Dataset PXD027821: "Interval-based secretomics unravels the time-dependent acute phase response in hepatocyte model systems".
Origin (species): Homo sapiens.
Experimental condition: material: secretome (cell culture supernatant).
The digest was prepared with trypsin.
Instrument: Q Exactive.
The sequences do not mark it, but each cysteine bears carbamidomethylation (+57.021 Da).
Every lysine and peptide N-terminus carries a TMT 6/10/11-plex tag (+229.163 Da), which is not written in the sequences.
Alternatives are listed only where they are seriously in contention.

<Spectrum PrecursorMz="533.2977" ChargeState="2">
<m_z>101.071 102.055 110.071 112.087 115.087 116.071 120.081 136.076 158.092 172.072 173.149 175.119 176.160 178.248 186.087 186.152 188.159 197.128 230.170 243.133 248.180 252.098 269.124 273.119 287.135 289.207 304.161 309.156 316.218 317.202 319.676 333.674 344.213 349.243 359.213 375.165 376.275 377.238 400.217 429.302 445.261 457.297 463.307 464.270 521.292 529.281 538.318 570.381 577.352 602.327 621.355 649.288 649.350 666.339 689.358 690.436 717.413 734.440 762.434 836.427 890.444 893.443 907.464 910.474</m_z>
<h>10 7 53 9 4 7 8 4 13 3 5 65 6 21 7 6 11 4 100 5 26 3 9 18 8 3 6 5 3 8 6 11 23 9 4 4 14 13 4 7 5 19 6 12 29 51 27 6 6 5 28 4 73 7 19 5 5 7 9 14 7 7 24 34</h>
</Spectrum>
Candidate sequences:
1. FSGQIER	99%
Mods: only the fixed ones
Chemical formula: C44[13C]4H77N12[15N]O14
Theoretical neutral mass: 1064.5817 Da
Mass error: -0.8 ppm
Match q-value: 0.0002
Neutral mass: 1064.581 Da
Order not fixed by the main ion series: none
Marked peaks: imm Q 101.071; imm E 102.055; imm R-17 112.087; imm F 120.081; y1-17 158.092; y1 175.119; intact tag 230.170; int SGQ 273.119; y2-17 287.135; y2 304.161; a1 349.243; b1 377.238; y3-17 400.217; b2 464.270; b3 521.292; y5 602.327; a4 621.355; b4 649.350; y6 689.358; a5 734.440; b5 762.434